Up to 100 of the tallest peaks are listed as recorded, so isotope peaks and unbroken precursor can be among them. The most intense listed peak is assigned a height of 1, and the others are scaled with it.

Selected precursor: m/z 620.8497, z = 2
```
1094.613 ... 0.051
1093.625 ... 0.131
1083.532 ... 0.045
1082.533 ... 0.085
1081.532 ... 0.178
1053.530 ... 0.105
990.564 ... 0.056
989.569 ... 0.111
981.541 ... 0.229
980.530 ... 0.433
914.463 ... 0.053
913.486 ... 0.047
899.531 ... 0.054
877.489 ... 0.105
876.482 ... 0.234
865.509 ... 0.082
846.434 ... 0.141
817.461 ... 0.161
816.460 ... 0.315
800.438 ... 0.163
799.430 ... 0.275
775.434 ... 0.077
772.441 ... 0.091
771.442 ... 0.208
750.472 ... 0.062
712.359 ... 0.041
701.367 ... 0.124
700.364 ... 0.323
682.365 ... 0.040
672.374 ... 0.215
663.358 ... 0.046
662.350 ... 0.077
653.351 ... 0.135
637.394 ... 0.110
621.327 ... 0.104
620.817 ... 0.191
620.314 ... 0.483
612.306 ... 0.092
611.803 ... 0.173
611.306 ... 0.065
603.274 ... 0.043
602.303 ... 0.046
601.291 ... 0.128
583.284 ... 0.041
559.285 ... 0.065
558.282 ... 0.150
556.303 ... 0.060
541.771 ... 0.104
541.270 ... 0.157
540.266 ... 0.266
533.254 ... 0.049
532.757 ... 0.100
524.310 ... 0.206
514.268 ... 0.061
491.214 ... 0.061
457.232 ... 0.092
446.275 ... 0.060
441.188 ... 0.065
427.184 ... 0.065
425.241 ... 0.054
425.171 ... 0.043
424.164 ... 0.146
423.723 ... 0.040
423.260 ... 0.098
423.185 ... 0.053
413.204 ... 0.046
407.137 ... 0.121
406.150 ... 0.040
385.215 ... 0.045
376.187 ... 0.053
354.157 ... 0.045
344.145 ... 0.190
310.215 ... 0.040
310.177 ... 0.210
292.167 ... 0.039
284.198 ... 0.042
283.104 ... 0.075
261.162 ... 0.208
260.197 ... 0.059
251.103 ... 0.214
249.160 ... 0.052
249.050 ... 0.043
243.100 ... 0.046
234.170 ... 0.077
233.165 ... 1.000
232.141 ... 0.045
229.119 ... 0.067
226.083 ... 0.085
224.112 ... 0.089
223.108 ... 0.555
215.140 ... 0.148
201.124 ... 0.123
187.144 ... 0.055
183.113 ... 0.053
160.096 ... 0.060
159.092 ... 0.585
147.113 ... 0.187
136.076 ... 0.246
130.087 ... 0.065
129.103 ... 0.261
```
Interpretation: FLDDIITIYK, probability 0.99
Mods: none | Molecular formula: C60H93N11O17 | Theoretical neutral mass: 1239.6751 Da | Mass error: +7.9 ppm | Intensity explained: 31% | Neutral mass: 1239.685 Da | Residues whose order the peaks leave open: none
Peak annotations: 129.103 y1-H2O+, 130.087 y1-NH3+, 136.076 imm Y, 147.113 y1+, 233.165 a2+, 234.170 a2+ isotope, 261.162 b2+, 292.167 y2-H2O+, 310.177 y2+, 344.145 LDD internal, 376.187 b3+, 423.260 y3+, 457.232 LDDI internal, 491.214 b4+, 524.310 y4+, 637.394 y5+, 750.472 y6+, 865.509 y7+, 980.530 y8+, 981.541 y8+ isotope, 1093.625 y9+

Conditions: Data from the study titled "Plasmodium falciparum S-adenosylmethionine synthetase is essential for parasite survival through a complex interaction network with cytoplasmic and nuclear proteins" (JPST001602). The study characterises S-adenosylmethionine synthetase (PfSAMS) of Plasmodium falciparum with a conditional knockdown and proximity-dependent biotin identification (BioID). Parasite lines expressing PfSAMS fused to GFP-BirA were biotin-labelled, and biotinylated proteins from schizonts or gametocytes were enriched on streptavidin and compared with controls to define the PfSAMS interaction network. Conditions of this sample: organism: Plasmodium falciparum; strain: NF54; extract: streptavidin pull-down of biotinylated proteins; method: nanoLC-MS/MS Orbitrap Exploris 480 DDA positive mode. Protein digestion was performed with trypsin. MS2 fragmentation method: HCD.